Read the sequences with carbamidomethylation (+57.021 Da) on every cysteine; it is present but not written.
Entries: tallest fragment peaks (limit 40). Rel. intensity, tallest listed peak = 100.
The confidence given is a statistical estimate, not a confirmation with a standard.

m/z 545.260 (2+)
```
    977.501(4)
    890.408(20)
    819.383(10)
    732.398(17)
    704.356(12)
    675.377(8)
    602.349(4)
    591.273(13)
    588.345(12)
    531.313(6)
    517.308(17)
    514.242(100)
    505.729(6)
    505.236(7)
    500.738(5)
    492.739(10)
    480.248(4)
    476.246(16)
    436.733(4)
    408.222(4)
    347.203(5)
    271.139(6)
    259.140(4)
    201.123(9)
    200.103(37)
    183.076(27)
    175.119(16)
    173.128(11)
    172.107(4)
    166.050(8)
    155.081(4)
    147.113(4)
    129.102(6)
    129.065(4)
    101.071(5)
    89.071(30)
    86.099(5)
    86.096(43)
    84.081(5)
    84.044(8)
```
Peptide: AQADLDEATR, probability 99%
Theoretical neutral mass: 1088.5098 Da; Intensity explained: 40%; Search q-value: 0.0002; Species: Sparus aurata; Observed mass: 1088.505 Da
Fragment ions:
175.119 y1
347.203 y3
476.246 y4
591.273 y5
704.356 y6
819.383 y7
200.103 b2
271.139 b3
259.140 y2-NH3
500.738 y9-H2O²⁺
183.076 b2-NH3
172.107 a2
84.044 imm. E-H2O
86.096 imm. L/I
101.071 imm. Q

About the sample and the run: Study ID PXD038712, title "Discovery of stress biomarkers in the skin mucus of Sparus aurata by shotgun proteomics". The specimen is from Sparus aurata. Digested with trypsin. Instrument: Q Exactive.